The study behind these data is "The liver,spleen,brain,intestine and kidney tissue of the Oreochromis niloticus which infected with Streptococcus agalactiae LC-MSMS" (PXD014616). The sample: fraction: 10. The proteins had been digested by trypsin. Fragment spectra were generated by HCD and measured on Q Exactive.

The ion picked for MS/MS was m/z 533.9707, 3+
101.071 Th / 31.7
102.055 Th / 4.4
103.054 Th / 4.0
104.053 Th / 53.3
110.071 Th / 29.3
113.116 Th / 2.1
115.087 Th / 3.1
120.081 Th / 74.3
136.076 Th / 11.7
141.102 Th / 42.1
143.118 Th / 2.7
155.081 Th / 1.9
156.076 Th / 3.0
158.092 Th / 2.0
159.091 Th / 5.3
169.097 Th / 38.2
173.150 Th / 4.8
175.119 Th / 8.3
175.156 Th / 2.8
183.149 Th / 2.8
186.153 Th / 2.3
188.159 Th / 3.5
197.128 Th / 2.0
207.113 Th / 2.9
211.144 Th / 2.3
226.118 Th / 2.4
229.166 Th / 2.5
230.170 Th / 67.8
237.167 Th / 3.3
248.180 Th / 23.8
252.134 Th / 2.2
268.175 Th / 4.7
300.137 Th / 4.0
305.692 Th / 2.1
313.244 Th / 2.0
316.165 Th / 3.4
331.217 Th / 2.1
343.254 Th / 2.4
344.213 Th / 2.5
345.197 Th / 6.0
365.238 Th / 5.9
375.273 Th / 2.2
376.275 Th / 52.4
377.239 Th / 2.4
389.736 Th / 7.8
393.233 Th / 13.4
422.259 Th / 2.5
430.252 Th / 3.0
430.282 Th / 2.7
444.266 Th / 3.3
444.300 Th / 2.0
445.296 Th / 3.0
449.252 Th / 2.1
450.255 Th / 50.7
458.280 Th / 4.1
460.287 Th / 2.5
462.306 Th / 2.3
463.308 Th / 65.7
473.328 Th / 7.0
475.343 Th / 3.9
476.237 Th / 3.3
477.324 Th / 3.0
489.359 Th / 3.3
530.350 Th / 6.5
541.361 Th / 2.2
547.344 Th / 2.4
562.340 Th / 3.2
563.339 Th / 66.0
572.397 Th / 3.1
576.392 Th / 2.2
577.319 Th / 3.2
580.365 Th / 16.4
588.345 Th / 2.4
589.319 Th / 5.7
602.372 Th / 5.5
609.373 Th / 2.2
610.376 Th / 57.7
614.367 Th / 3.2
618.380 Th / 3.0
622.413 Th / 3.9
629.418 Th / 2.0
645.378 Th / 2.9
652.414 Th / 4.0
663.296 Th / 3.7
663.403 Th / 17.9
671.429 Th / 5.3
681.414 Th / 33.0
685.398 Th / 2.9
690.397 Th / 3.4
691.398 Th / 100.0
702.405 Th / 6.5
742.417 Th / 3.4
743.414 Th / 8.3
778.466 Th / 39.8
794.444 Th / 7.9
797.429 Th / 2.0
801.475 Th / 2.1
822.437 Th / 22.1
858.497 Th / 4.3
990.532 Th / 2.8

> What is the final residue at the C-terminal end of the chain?
K, that is, lysine.

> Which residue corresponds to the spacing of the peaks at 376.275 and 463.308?
The peaks are 87.033 apart, matching serine (S) with residue mass 87.032.

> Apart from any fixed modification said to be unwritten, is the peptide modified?
Yes, the following: a TMT 6/10/11-plex tag on the N-terminus and a TMT 6/10/11-plex tag on K10.

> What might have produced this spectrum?
[TMT6plex]-YGIQMPAFSK[TMT6plex]
Confidence: high, 99%
Close rivals: none close

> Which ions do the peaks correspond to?
b4 691.398
imm(F) 120.081
whole tag 230.170
b3 563.339
y2 463.308
y3 610.376
imm(M) 104.053
y1 376.275
b2 450.255
internal-PA-CO 141.102
y5 778.466
internal-PA 169.097
y4 681.414
imm(Q) 101.071
b5 822.437
y4-H2O 663.403
b1 393.233
imm(Y) 136.076
a5 794.444
y5^2 389.736
a1 365.238
internal-MPA 300.137
internal-PAF 316.165
y2-H2O 445.296
b7 990.532
a2 422.259
y3^2 305.692

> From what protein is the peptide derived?
IQ motif containing GTPase activating protein 2 (IQGAP2, I3KGQ1), residues 189 to 198 (not unique: other genes encoding it, 1).

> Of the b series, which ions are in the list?
b1, b2, b3, b4, b5 and b7.